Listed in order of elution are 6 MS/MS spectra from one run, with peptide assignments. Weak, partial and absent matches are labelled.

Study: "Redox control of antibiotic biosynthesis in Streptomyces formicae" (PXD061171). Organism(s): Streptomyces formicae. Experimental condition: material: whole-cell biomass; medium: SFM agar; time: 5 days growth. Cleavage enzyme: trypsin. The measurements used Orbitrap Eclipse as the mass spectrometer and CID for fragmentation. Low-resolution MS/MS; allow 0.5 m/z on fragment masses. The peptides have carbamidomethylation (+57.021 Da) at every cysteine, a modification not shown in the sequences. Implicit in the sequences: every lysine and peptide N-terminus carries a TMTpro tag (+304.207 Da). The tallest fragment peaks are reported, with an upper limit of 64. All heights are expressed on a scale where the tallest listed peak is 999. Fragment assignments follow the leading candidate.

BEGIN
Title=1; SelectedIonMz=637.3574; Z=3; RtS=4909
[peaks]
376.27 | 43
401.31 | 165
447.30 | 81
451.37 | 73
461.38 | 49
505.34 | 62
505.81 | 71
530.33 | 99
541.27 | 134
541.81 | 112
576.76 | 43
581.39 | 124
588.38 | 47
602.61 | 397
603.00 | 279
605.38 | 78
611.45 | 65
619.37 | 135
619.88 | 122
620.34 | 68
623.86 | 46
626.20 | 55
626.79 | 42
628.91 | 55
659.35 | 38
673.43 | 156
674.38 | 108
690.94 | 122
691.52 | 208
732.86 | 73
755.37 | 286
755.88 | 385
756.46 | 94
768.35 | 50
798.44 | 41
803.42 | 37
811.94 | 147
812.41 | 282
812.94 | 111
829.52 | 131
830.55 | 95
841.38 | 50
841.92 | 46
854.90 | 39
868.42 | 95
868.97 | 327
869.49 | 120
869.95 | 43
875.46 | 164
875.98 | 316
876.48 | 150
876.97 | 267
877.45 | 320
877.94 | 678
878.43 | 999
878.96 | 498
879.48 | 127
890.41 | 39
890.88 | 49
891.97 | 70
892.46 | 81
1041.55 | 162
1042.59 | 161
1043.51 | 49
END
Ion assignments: no assignments
Sequence: no peptide assigned

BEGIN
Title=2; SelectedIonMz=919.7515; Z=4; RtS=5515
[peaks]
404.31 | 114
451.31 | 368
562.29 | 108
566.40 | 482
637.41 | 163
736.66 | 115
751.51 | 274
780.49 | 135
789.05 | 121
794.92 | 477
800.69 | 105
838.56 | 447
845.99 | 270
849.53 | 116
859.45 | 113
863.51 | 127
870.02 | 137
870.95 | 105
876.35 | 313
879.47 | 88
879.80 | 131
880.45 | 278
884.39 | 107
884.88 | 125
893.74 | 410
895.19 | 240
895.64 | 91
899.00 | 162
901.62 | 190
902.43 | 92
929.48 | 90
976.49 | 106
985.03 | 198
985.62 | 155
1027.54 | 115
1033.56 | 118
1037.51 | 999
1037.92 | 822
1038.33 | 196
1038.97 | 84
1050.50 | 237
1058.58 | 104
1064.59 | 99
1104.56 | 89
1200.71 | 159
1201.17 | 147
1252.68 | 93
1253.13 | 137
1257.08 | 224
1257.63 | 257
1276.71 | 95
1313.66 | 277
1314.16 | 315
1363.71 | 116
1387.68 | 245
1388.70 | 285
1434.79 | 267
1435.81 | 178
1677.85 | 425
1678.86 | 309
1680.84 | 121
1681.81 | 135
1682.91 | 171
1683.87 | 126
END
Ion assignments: 451.31: y1 +K, 566.40: y2 +D, 637.41: y3 +A, 751.51: y4 +N, 880.45: y5 +E, 1050.50: y7 +GL, 1276.71: y9 +LI, 1434.79: y11 +SA, 404.31: b1 +V, 929.48: b6, 870.02: b10²⁺, 985.03: b12²⁺ +TE, 1200.71: b17²⁺, 1257.63: b18²⁺ +L, 1314.16: b19²⁺ +I, 976.49: y6-NH3, 1033.56: y7-NH3, 1435.81: y11 isotope
Sequence: VDPVVDTFKETEGTDSALIGLENADK (near certain)
Chemical formula: C143[13C]21H266N32[15N]6O55
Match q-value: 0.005
From protein: Putative ABC transporter, periplasmic iron-siderophore binding protein (KY5_7488c, A0A291QLW3)
Position in protein: 246-271
Protein's organism: Streptomyces formicae

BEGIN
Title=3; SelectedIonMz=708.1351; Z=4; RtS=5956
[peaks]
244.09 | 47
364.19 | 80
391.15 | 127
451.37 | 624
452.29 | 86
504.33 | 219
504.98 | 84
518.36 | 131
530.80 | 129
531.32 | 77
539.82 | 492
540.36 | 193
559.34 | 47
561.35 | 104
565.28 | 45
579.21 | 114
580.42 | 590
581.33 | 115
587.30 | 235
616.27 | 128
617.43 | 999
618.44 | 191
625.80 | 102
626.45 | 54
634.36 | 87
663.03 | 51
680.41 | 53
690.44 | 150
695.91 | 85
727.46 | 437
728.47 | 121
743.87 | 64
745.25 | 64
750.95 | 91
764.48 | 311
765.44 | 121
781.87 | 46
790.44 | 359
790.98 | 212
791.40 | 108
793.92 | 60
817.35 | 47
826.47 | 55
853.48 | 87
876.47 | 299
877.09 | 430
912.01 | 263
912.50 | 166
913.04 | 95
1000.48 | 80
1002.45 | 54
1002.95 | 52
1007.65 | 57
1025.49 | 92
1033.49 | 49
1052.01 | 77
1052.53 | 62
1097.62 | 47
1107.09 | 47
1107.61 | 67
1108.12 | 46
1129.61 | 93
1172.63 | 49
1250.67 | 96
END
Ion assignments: 451.37: y1 +K, 580.42: y2 +E, 727.46: y3 +F, 364.19: y3²⁺, 826.47: y4 +V, 790.44: y11²⁺, 876.47: y13²⁺ +GD, 912.01: y14²⁺ +A, 1033.49: y16²⁺ +DQ, 1107.09: y17²⁺ +F, 518.36: b2 +NV, 617.43: b3 +V, 764.48: b4 +F, 1007.65: b6 +DQ, 504.33: b6²⁺, 539.82: b7²⁺ +A, 1250.67: b9 +GD, 1002.45: b16²⁺, 1052.01: b17²⁺ +V, 452.29: y1 isotope, 581.33: y2 isotope, 618.44: b3 isotope, 728.47: y3 isotope, 765.44: b4 isotope
Sequence: NVVFDQAGDPVLSDIEVFEK (near certain)
Chemical formula: C116[13C]14H203N25[15N]4O40
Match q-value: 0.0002
From protein: Dipeptide-binding ABC transporter, periplasmic substrate-binding component (KY5_5211, A0A291QEU3)
Position in protein: 522-541
Protein's organism: Streptomyces formicae

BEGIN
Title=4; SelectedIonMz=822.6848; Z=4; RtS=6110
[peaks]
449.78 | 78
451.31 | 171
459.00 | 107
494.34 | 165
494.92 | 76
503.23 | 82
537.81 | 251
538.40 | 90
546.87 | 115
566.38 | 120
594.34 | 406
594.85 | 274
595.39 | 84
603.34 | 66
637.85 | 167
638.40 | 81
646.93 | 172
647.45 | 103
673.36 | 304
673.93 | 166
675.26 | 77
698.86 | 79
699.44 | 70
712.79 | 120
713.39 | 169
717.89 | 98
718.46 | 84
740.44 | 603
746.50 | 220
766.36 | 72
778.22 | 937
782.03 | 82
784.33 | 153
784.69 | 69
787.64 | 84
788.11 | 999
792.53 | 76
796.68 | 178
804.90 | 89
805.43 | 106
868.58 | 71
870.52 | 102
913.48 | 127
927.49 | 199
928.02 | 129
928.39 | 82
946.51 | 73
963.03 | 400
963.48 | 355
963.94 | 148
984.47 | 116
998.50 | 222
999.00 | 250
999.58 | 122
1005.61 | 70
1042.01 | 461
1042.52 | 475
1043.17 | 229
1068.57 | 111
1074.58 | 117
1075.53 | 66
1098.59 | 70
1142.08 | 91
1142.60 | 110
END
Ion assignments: 451.31: y1 +K, 566.38: y2 +D, 713.39: y3 +M(ox), 784.33: y4 +A, 913.48: y5 +E, 984.47: y6 +A, 698.86: y10²⁺, 927.49: y14²⁺, 963.03: y15²⁺ +A, 999.00: y16²⁺ +A, 1042.52: y17²⁺ +S, 1098.59: y18²⁺ +I, 1142.08: y19²⁺ +S, 675.26: b3 +EQI, 746.50: b4 +A, 1005.61: b7 +STA, 946.51: b16²⁺, 1074.58: b8-H2O, 647.45: a3
Sequence: EQIASTASISAADTQIGELIAEAM(ox)DK (near certain)
Chemical formula: C127[13C]14H237N31[15N]4O51S
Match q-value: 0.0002

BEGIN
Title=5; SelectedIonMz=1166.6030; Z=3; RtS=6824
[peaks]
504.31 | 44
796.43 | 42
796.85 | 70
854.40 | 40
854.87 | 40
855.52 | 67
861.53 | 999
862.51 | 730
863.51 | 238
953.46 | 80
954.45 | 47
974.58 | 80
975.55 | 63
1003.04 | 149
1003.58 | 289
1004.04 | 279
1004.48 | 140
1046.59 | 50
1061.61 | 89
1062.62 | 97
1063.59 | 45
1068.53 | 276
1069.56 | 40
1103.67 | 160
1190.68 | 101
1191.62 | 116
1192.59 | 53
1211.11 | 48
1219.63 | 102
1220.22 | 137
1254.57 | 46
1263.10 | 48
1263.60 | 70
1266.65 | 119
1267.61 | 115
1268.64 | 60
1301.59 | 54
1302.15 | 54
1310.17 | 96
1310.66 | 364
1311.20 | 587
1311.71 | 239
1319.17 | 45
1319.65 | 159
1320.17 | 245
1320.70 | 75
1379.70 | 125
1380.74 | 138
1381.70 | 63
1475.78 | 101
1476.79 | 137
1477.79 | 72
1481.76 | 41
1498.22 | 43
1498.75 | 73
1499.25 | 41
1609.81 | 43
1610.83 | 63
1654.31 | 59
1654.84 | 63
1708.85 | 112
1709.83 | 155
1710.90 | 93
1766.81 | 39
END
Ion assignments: 504.31: y4, 861.53: y7 +PFL, 974.58: y8 +L, 1061.61: y9 +S, 1190.68: y10 +E, 1475.78: y13 +GDI, 854.40: b5, 953.46: b6 +V, 1068.53: b7 +D, 1266.65: b9 +VV, 1379.70: b10 +I, 1609.81: b12 +TE, 1708.85: b13 +V, 1319.65: b23²⁺, 1003.04: b17-H2O²⁺, 1310.17: b23-H2O²⁺, 954.45: b6 isotope, 975.55: y8 isotope, 1069.56: b7 isotope, 1267.61: b9 isotope
Sequence: M(ox)ATDDVDVVITEVGGTVGDIESLPFLETVR (very likely)
Chemical formula: C146[13C]7H250N34[15N]2O54S
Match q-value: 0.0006
From protein: CTP synthase (pyrG, A0A291Q5H8)
Position in protein: 141-170
Protein's organism: Streptomyces formicae

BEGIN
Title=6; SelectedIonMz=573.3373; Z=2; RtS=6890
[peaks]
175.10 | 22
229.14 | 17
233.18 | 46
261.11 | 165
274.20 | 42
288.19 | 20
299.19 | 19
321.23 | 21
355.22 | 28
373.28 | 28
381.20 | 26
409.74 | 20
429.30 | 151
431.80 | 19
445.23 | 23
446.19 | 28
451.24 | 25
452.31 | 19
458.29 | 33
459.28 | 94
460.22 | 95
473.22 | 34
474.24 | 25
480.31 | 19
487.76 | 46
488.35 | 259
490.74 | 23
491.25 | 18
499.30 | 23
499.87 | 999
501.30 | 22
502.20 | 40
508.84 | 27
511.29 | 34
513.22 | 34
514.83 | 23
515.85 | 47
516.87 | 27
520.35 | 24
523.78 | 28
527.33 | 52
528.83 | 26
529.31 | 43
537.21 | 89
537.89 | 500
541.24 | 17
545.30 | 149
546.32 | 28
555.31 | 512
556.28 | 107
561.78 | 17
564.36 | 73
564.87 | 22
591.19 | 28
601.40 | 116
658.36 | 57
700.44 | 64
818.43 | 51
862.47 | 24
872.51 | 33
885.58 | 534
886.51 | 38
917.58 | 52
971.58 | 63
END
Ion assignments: no assignments
Sequence: none found